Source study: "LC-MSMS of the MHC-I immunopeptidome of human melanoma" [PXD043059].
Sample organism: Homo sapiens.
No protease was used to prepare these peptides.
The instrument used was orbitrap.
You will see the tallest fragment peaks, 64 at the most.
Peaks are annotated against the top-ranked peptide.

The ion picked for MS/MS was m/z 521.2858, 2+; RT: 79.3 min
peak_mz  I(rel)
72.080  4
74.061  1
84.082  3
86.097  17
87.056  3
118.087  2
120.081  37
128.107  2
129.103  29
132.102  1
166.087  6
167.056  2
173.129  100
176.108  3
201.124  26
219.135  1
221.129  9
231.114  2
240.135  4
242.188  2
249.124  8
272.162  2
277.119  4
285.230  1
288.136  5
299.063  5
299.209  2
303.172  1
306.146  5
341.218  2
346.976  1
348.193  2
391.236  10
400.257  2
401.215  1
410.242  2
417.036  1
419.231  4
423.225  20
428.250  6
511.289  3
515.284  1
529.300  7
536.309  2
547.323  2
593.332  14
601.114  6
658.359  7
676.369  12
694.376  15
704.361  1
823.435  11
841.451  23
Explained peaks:
Imm-T	74.061
Imm-K-NH3	84.082
Imm-L/I	86.097
Imm-F	120.081
y1	166.087
a2	173.129
b2	201.124
int. FT-CO	221.129
int. FT-H2O	231.114
int. IK	242.188
int. FT	249.124
int. TGI	272.162
y2-H2O	277.119
int. FTG-H2O	288.136
int. GIK	299.209
int. FTG	306.146
b3	348.193
int. TGIK	400.257
int. IFTG	419.231
y3	423.225
int. GIKE	428.250
y4	536.309
y5	593.332
y6-H2O	676.369
y6	694.376
y7-H2O	823.435
y7	841.451
Candidate: SIFTGIKEF
Conf.: confident, 99%
Modifications: none | Formula: C50H76N10O14 | Calculated mass: 1040.5542 Da | Mass error: +2.7 ppm | Share of listed intensity explained: 76% | Bonds covered: 6 of 8 | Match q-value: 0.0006 | From protein: Alpha-catulin (CTNNAL1, Q9UBT7) | Protein positions: 291-299 | Neutral mass: 1040.557 Da